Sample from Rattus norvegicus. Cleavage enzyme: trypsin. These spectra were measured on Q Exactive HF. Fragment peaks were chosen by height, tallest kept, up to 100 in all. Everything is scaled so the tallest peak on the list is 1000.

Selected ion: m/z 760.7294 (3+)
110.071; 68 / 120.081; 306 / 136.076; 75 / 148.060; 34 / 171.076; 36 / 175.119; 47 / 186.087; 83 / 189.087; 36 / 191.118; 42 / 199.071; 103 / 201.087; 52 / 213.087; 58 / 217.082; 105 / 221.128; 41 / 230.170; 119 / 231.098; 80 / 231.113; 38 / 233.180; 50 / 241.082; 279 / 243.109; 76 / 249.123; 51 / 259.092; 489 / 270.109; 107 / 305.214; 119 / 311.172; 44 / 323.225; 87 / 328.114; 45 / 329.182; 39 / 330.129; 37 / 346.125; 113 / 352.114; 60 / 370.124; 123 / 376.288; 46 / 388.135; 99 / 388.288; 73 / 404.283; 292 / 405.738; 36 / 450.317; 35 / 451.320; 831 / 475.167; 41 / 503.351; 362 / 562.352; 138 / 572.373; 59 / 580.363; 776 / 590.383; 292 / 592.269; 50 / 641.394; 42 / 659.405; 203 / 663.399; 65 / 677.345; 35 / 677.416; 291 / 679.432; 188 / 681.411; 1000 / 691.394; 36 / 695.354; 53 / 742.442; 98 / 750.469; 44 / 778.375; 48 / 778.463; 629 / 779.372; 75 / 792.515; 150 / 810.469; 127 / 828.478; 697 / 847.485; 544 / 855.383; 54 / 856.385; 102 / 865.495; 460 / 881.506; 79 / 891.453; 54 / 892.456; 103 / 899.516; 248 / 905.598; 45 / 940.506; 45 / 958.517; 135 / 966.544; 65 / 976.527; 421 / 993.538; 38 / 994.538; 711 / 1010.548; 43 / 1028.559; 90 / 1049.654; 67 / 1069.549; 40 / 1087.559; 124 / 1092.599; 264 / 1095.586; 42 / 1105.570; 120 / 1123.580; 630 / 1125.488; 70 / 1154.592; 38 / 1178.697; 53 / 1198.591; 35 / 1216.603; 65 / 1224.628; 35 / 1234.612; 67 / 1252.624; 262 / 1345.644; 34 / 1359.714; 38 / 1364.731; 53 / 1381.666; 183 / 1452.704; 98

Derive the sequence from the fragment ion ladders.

Charge 3+ and m/z 760.7294 put the neutral mass of the precursor at 2279.166 Da.

The y-ion series, read from the C-terminus, with a start of 19.018 (water plus a proton):
y1 451.320: +432.302 = K(+304.21)
y2 580.363: +129.043 = E
y3 681.411: +101.048 = T
y4 828.478: +147.067 = F
y5 899.516: +71.038 = A
y6 1028.559: +129.043 = E
Gap from the last y ion to MH+: 1251.61 = an open gap

The b ladder begins at 1.007 (a proton) and is read from the N-terminus:
b1 404.283: +403.276 = V with the terminal +304.21
b2 503.351: +99.068 = V
b3 590.383: +87.032 = S
b4 677.416: +87.033 = S
b5 778.463: +101.047 = T
b6 865.495: +87.032 = S
b7 994.538: +129.043 = E
b8 1123.580: +129.042 = E
b9 1252.624: +129.044 = E
b10 1381.666: +129.042 = E
b11 1452.704: +71.038 = A

The matched peptide reads [+304.2071]-VVSSTSEEEEAFTEK[+304.2071] and has a calculated mass of 2279.167 Da.

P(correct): 99%
Interpreted peaks: 451.320 (y1 +K[+304.2071]), 580.363 (y2 +E), 681.411 (y3 +T), 828.478 (y4 +F), 899.516 (y5 +A), 1028.559 (y6 +E), 404.283 (b1 +[+304.2071]-V), 503.351 (b2 +V), 590.383 (b3 +S), 677.416 (b4 +S), 778.463 (b5 +T), 865.495 (b6 +S), 994.538 (b7 +E), 1123.580 (b8 +E), 1252.624 (b9 +E), 1381.666 (b10 +E), 1452.704 (b11 +A), 562.352 (y2-H2O), 663.399 (y3-H2O), 810.469 (y4-H2O), 405.738 (y4-H2O^2), 881.506 (y5-H2O), 1010.548 (y6-H2O), 572.373 (b3-H2O), 659.405 (b4-H2O), 847.485 (b6-H2O), 976.527 (b7-H2O), 1105.570 (b8-H2O), 1234.612 (b9-H2O), 376.288 (a1), 750.469 (a5), 966.544 (a7), 1095.586 (a8), 1224.628 (a9), 171.076 (int. ST-H2O), 189.087 (int. ST), 199.071 (int. SE-H2O), 201.087 (int. EA), 213.087 (int. TE-H2O), 217.082 (int. SE), 221.128 (int. FT-CO), 231.098 (int. TE), 231.113 (int. FT-H2O), 241.082 (int. EE-H2O), 249.123 (int. FT), 259.092 (int. EE), 328.114 (int. SEE-H2O), 330.129 (int. EEA), 346.125 (int. SEE), 370.124 (int. EEE-H2O), 388.135 (int. EEE), 475.167 (int. SEEE), 120.081 (imm(F)), 305.214 (whole tag)
Probably mixed in: [+304.2071]-DSSTC[+57.0215]PGDYVLSVSENSR/3 at m/z 759.69, with 175.119 (y1), 592.269 (y5), 695.354 (b4), 855.383 (b5), 891.453 (y8)